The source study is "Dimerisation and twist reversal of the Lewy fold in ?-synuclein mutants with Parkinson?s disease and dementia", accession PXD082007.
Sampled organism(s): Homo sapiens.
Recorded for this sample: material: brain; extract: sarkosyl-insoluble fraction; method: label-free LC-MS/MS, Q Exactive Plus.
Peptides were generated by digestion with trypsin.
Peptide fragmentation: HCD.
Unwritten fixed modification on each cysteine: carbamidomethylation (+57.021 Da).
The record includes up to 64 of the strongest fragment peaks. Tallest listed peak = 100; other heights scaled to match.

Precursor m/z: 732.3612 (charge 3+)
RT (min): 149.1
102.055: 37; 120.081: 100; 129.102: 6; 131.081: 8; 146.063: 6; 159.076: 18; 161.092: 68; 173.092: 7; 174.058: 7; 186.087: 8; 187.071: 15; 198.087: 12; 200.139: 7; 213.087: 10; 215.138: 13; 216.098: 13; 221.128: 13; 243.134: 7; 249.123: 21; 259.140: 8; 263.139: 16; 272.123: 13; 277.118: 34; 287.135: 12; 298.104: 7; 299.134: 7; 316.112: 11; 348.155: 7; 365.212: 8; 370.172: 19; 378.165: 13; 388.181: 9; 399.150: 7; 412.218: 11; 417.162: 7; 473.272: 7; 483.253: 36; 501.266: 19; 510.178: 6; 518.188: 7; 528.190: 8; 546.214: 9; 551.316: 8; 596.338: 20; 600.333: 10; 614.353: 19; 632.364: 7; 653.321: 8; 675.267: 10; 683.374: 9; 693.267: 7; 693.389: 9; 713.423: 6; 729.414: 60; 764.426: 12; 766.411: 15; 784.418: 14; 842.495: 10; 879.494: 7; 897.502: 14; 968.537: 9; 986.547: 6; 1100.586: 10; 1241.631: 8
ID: ASGATILSTLANLEGEETFEAA
How sure: 0.90
Mods: none
Elemental formula: C94H151N23O37
Calculated monoisotopic mass: 2194.0641 Da
Bonds covered: 9 of 21
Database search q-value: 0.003
Species: Homo sapiens
Measured neutral mass: 2194.062 Da
Order not fixed by the main ion series: A1-S2, S8-A11, L13-E20
Explained peaks:
  161.092 y2
  159.076 b2
  216.098 b3
  287.135 b4
  388.181 b5
  501.266 b6
  614.353 b7
  986.547 b11
  1100.586 b12
  272.123 y3-H2O
  198.087 b3-H2O
  370.172 b5-H2O
  483.253 b6-H2O
  596.338 b7-H2O
  683.374 b8-H2O
  784.418 b9-H2O
  897.502 b10-H2O
  968.537 b11-H2O
  131.081 a2
  259.140 a4
  473.272 a6
  173.092 internal AT
  186.087 internal AN
  187.071 internal EG
  215.138 internal TI
  221.128 internal TF-CO
  243.134 internal LE
  249.123 internal TF
  277.118 internal FE
  298.104 internal EGE-H2O
  316.112 internal EGE
  348.155 internal FEA
  378.165 internal ETF
  417.162 internal GEET
  102.055 E immonium
  120.081 F immonium